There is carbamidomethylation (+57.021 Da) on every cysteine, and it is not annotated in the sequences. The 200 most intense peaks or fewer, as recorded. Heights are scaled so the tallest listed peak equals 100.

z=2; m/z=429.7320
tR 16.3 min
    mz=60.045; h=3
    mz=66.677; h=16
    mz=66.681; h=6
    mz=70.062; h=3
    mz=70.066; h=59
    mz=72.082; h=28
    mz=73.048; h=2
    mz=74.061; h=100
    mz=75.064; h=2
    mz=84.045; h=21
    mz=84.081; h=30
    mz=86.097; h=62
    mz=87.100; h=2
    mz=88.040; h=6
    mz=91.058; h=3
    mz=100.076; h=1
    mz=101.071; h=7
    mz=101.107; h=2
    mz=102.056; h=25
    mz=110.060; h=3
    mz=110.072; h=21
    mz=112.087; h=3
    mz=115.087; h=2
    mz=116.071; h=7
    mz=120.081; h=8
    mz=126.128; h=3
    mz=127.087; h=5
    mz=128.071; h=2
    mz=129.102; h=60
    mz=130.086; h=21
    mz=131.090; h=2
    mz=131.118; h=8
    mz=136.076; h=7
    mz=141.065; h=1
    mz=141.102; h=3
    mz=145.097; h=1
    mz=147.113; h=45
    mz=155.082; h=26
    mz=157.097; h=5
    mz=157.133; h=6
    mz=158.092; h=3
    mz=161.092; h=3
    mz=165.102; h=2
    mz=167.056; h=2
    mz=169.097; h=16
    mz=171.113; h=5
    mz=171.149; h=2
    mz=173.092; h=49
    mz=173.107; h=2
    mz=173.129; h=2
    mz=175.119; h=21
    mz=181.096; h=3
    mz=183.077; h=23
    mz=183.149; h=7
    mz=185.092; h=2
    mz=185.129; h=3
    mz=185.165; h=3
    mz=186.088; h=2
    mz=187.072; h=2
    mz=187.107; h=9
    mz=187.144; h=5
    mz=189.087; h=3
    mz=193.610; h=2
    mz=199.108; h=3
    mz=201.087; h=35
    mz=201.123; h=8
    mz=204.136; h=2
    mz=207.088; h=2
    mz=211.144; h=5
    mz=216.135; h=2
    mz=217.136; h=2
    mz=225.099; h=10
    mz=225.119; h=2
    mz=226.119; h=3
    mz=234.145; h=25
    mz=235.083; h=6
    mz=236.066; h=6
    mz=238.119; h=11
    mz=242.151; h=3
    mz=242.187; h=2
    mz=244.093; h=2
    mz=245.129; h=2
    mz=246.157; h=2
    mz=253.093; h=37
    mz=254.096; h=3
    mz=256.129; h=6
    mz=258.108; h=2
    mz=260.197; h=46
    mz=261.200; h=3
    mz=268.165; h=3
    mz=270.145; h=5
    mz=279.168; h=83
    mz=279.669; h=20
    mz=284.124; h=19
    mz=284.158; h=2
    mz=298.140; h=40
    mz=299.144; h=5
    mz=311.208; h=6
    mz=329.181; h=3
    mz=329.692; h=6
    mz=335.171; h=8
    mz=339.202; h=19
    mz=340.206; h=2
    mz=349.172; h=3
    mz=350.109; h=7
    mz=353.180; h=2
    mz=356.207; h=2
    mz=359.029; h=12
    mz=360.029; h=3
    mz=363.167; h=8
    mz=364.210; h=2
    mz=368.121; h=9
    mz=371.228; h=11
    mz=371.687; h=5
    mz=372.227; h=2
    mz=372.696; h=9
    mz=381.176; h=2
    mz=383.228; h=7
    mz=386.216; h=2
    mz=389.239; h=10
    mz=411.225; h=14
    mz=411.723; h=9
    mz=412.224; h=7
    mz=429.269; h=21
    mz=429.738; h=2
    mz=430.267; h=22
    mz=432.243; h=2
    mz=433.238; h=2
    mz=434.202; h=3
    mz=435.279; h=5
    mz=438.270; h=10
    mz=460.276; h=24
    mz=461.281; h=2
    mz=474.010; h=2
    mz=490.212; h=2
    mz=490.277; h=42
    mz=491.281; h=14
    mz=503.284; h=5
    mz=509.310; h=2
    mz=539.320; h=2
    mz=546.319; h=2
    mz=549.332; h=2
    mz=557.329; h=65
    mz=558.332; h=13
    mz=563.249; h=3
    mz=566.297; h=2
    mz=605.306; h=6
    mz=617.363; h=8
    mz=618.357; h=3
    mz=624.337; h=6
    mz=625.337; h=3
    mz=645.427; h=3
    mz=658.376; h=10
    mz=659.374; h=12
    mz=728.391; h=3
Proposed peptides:
#1 EATPAELK (99%)
PTMs: none; Formula: C37H63N9O14; Mass error: -0.0 ppm; Residues whose order the peaks leave open: E1-A2
Fragment matches: y1 = 147.113; y2 = 260.197; y3 = 389.239; y4 = 460.276; y5 = 557.329; y5++ = 279.168; y6 = 658.376; y6++ = 329.692; b2 = 201.087; y1-H2O = 129.102; y1-NH3 = 130.086; y2-H2O = 242.187; y3-H2O = 371.228; y5-H2O = 539.320; y7-H2O++ = 356.207; b2-H2O = 183.077; b3-H2O = 284.124; b4-H2O = 381.176; a1 = 102.056; a2 = 173.092; PA-CO internal = 141.102; PA internal = 169.097; TP-CO internal = 171.113; TP-H2O internal = 181.096; TP internal = 199.108; ATP internal = 270.145; PAE internal = 298.140; PAEL internal = 411.225; Imm-P = 70.066; Imm-T = 74.061; Imm-E-H2O = 84.045; Imm-K-NH3 = 84.081; Imm-L/I = 86.097; Imm-K = 101.107; Imm-T iso1 = 75.064; Imm-L/I iso1 = 87.100; y1-NH3 iso1 = 131.090; y2 iso1 = 261.200; y5++ iso1 = 279.669; PAE internal iso1 = 299.144; PAEL internal iso1 = 412.224; y4 iso1 = 461.281; y5 iso1 = 558.332

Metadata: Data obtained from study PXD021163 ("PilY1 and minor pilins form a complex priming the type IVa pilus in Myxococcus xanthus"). The specimen is from Myxococcus xanthus DK 1622. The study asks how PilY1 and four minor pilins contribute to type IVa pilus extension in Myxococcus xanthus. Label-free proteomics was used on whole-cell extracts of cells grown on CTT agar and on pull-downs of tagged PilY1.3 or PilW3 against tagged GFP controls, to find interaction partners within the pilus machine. Digested with trypsin. Note that the instrument was Q Exactive.